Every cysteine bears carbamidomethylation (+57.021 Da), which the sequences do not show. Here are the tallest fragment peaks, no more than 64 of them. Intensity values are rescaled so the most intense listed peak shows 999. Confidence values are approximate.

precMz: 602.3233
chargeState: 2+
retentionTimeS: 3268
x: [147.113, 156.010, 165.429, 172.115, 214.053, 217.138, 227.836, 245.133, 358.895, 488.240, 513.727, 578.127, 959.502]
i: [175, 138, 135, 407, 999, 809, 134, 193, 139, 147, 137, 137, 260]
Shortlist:
#1 MIGAGELVSAAGK [60%]
#2 anything else [40%]
Measured neutral mass: 1202.632 Da
Interpreted peaks:
147.113	y1 +K
959.502	y11
245.133	b2 +MI
217.138	a2

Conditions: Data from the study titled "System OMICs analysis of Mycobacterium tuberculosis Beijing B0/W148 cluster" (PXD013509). The sample derives from Mycobacterium tuberculosis. Recorded for this sample: material: cells; medium: Middlebrook 7H9 with OADC; extract: whole-cell lysate, in-gel trypsin digest. Protease: trypsin. The peptides were measured on Q Exactive.